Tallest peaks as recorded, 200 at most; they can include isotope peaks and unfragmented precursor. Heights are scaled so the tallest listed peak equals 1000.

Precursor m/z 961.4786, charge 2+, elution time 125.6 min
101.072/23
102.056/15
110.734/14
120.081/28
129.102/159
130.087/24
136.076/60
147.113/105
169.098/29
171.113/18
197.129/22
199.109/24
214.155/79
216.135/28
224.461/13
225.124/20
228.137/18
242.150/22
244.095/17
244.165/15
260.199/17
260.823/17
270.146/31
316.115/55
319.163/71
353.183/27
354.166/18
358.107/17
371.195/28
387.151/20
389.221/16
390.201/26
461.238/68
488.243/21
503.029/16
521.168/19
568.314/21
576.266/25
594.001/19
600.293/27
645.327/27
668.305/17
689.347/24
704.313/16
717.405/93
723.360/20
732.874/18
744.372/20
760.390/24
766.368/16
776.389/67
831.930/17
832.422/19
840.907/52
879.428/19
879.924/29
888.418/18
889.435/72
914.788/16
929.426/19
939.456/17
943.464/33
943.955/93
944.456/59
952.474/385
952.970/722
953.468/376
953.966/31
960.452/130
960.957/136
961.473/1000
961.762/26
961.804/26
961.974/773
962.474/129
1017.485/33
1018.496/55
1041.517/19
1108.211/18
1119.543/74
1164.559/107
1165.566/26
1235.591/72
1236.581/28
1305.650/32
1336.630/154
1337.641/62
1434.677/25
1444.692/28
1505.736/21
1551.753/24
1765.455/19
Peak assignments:
* 101.072 = a1
* 102.056 = E immonium
* 120.081 = F immonium
* 129.102 = y1-H2O
* 130.087 = y1-NH3
* 147.113 = y1
* 214.155 = a2
* 216.135 = int SK
* 225.124 = b2-NH3
* 242.150 = b2
* 244.095 = int AGD
* 319.163 = y3
* 353.183 = b3-H2O
* 354.166 = b3-NH3
* 371.195 = b3
* 390.201 = y4
* 461.238 = y5
* 568.314 = b5-H2O
* 576.266 = y6
* 689.347 = y7
* 732.874 = y14++
* 760.390 = y8
* 776.389 = y15++
* 840.907 = y16++
* 879.428 = b17-H2O++
* 879.924 = b17-NH3++
* 888.418 = b17++
* 889.435 = y9
* 952.474 = precursor-H2O++
* 952.970 = precursor-NH3++
* 953.468 = precursor-NH3++ iso1
* 953.966 = precursor-NH3++ iso2
* 1017.485 = y10
* 1164.559 = y11
* 1165.566 = y11 iso1
* 1235.591 = y12
* 1336.630 = y13
* 1337.641 = y13 iso1
* 1444.692 = b13-NH3
* 1551.753 = y15
Peptide matches:
- QIESKTAFQEALDAAGDK [high, 99%]
Modified residues: none
Precursor mass error: -0.1 ppm
Taxon: Homo sapiens
Observed mass: 1920.943 Da
Stretches of unproven order: Q1-I2, G16-D17

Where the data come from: Taxon: Homo sapiens. Sample details: material: colorectal tissue, microdissected cells (FFPE); clinical group: adenoma. Digestion protease: trypsin. Tandem mass spectra were obtained by HCD.